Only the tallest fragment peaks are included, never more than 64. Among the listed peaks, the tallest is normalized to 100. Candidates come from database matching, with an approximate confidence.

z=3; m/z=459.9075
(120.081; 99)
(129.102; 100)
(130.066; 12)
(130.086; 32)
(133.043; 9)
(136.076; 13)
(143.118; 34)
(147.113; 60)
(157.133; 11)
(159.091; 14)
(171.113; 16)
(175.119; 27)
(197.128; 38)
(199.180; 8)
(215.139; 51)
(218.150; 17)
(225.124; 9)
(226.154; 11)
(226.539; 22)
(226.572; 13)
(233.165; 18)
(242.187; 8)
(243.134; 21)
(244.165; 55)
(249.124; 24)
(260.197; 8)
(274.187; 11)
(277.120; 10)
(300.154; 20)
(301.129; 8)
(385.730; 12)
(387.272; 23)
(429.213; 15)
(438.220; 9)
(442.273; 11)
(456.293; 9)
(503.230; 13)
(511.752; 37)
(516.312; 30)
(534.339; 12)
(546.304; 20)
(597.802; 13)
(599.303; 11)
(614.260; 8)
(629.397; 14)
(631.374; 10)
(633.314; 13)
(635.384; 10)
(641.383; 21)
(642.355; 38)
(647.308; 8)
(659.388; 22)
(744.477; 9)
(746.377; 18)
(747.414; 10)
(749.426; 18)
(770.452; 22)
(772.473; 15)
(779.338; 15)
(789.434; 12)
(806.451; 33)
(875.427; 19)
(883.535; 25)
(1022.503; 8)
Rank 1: ELIFEDC[+57.0215]KVPK
ID confidence: 99%
Alternative assignments: -
Modified residues: carbamidomethylation on C7; Calculated monoisotopic mass: 1376.7010 Da; Backbone bonds with an ion: 6 of 10; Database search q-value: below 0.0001; From protein: Acyl-CoA dehydrogenase (Ferpe_1160, H9UCL6); Position in protein: 211-221; Species: Fervidobacterium pennivorans; Termini: one end was not made by the enzyme; Residues whose order the peaks leave open: E1-L2, D6-V9
Interpreted peaks:
(120.081; 99) (immonium F)
(129.102; 100) (y1-H2O)
(130.066; 12) (?)
(130.086; 32) (y1-NH3)
(133.043; 9) (immonium C(cam))
(136.076; 13) (?)
(143.118; 34) (?)
(147.113; 60) (y1)
(157.133; 11) (?)
(159.091; 14) (?)
(171.113; 16) (?)
(175.119; 27) (?)
(197.128; 38) (?)
(199.180; 8) (?)
(215.139; 51) (a2)
(218.150; 17) (?)
(225.124; 9) (b2-H2O)
(226.154; 11) (y2-H2O)
(226.539; 22) (?)
(226.572; 13) (?)
(233.165; 18) (?)
(242.187; 8) (?)
(243.134; 21) (b2)
(244.165; 55) (y2)
(249.124; 24) (?)
(260.197; 8) (?)
(274.187; 11) (?)
(277.120; 10) (?)
(300.154; 20) (?)
(301.129; 8) (?)
(385.730; 12) (?)
(387.272; 23) (?)
(429.213; 15) (y7-H2O^2)
(438.220; 9) (y7^2)
(442.273; 11) (?)
(456.293; 9) (?)
(503.230; 13) (int(DC[+57.0215]KV))
(511.752; 37) (y8^2)
(516.312; 30) (?)
(534.339; 12) (?)
(546.304; 20) (?)
(597.802; 13) (?)
(599.303; 11) (?)
(614.260; 8) (?)
(629.397; 14) (?)
(631.374; 10) (?)
(633.314; 13) (?)
(635.384; 10) (?)
(641.383; 21) (?)
(642.355; 38) (?)
(647.308; 8) (?)
(659.388; 22) (?)
(744.477; 9) (?)
(746.377; 18) (y6)
(747.414; 10) (?)
(749.426; 18) (?)
(770.452; 22) (?)
(772.473; 15) (?)
(779.338; 15) (?)
(789.434; 12) (?)
(806.451; 33) (?)
(875.427; 19) (y7)
(883.535; 25) (?)
(1022.503; 8) (y8)

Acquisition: Species of origin: Fervidobacterium pennivorans DSM 9078. Sample conditions: strain: DSM 9078; genome: CP003260. Digest: trypsin. MS/MS acquired on Orbitrap Exploris 480.